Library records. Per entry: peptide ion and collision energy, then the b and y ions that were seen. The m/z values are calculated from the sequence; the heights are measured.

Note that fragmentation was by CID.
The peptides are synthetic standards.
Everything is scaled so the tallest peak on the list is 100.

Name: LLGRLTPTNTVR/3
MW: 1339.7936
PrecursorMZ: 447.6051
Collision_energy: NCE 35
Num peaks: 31
175.12 1 y1+
188.12 1 y3++
220.65 1 b4++
227.18 23 b2+
245.14 1 y4++
274.19 2 y2+
277.19 1 b5++
284.20 1 b3+
327.72 19 b6++
344.19 55 y6++
375.24 7 y3+
376.24 5 b7++
394.72 1 y7++
440.30 2 b4+
483.79 3 b9++
489.28 15 y4+
529.31 1 y9++
534.31 2 b10++
553.38 2 b5+
557.82 100 y10++
583.85 1 b11++
590.33 5 y5+
614.36 31 y11++
654.43 31 b6+
687.38 26 y6+
751.48 1 b7+
788.43 1 y7+
852.53 1 b8+
901.51 1 y8+
966.57 1 b9+
1067.62 1 b10+

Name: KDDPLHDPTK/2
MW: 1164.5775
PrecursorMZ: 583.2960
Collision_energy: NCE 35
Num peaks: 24
244.13 4 b2+
248.16 4 y2+
285.15 1 b5++
299.15 1 y5++
345.21 68 y3+
355.70 1 y6++
359.16 37 b3+
404.22 3 y7++
411.19 1 b7++
456.21 1 b4+
460.24 10 y4+
461.74 5 y8++
510.24 4 b9++
519.25 18 y9++
569.29 5 b5+
597.30 5 y5+
706.35 12 b6+
710.38 1 y6+
807.44 69 y7+
821.38 100 b7+
918.43 1 b8+
922.46 15 y8+
1019.48 5 b9+
1037.49 18 y9+

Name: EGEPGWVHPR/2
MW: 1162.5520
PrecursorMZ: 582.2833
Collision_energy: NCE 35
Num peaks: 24
175.12 2 y1+
187.07 1 b2+
272.17 19 y2+
316.11 5 b3+
347.69 1 y5++
376.20 2 y6++
409.23 25 y3+
413.17 1 b4+
424.73 100 y7++
446.70 1 b8++
470.19 1 b5+
489.25 3 y8++
495.23 1 b9++
508.30 19 y4+
517.76 6 y9++
656.27 7 b6+
694.38 4 y5+
751.40 5 y6+
755.34 7 b7+
848.45 38 y7+
892.39 13 b8+
977.50 1 y8+
989.45 1 b9+
1034.52 3 y9+

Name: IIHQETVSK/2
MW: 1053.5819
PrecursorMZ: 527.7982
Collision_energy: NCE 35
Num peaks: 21
227.18 3 b2+
234.14 3 y2+
246.65 1 b4++
311.17 1 b5++
333.21 1 y3+
346.18 2 y6++
361.70 1 b6++
364.23 10 b3+
411.23 1 b7++
414.71 100 y7++
434.26 4 y4+
471.26 11 y8++
492.29 3 b4+
563.30 5 y5+
621.34 3 b5+
691.36 17 y6+
722.38 1 b6+
821.45 3 b7+
828.42 24 y7+
908.48 2 b8+
941.51 1 y8+

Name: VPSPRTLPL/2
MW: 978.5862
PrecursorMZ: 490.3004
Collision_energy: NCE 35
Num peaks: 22
197.13 5 b2+
229.15 30 y2+
269.16 1 b5++
284.16 2 b3+
300.20 1 y5++
319.68 1 b6++
342.24 1 y3+
348.72 1 y6++
376.23 2 b7++
381.21 1 b4+
392.24 3 y7++
424.75 5 b8++
440.77 100 y8++
443.29 1 y4+
537.31 8 b5+
599.39 1 y5+
638.36 1 b6+
696.44 12 y6+
751.45 28 b7+
783.47 19 y7+
848.50 1 b8+
880.53 4 y8+

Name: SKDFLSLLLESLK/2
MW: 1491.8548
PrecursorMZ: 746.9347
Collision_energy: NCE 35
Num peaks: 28
216.13 6 b2+
260.20 5 y2+
331.16 16 b3+
347.23 14 y3+
396.22 3 b7++
408.27 1 y7++
476.27 14 y4+
478.23 13 b4+
508.32 3 y9++
509.30 4 b9++
589.36 37 y5+
591.31 38 b5+
617.34 27 b11++
639.37 14 y11++
678.35 12 b6+
702.44 81 y6+
703.42 45 y12++
791.43 17 b7+
815.52 25 y7+
902.56 100 y8+
904.51 24 b8+
1015.64 41 y9+
1017.60 19 b9+
1146.64 25 b10+
1162.71 32 y10+
1233.67 8 b11+
1277.74 69 y11+
1346.76 25 b12+

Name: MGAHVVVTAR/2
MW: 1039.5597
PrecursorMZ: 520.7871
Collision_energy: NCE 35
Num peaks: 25
175.12 4 y1+
189.07 2 b2+
246.16 4 y2+
260.11 2 b3+
273.17 1 y5++
298.15 1 b6++
322.71 1 y6++
347.20 13 y3+
391.24 49 y7++
397.17 25 b4+
398.21 5 b8++
426.76 17 y8++
433.73 3 b9++
446.27 30 y4+
455.27 22 y9++
496.23 49 b5+
545.34 100 y5+
595.30 17 b6+
644.41 65 y6+
694.37 9 b7+
781.47 12 y7+
795.42 3 b8+
852.51 2 y8+
866.46 4 b9+
909.53 7 y9+